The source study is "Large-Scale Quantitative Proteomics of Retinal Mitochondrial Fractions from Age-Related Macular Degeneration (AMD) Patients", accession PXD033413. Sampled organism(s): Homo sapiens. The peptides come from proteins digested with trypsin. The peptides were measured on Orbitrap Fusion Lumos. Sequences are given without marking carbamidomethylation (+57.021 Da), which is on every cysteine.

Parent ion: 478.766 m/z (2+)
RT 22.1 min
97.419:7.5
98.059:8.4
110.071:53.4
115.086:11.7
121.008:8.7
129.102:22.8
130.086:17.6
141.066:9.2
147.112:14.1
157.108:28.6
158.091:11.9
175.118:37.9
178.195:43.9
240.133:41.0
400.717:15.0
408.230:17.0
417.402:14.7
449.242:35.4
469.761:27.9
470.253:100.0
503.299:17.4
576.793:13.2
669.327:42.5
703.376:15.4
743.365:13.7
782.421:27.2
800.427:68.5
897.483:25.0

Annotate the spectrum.
| m/z | ion |
|---|---|
| 157.108 | y1-18 |
| 158.091 | y1-17 |
| 175.118 | y1 |
| 400.717 | y7^2 |
| 469.761 | parent-18^2 |
| 470.253 | parent-17^2 |
| 503.299 | y4 |
| 669.327 | b6 |
| 703.376 | y6 |
| 782.421 | b7 |
| 800.427 | y7 |

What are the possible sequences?
* RPAETNLR, 99%

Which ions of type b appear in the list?
b6 and b7.

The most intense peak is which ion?
It is parent-17^2 at m/z 470.253: the whole peptide after loss of ammonia.

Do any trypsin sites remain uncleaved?
No missed cleavages.

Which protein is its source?
Glutamine synthetase (GLUL, P15104), residues 107 to 114.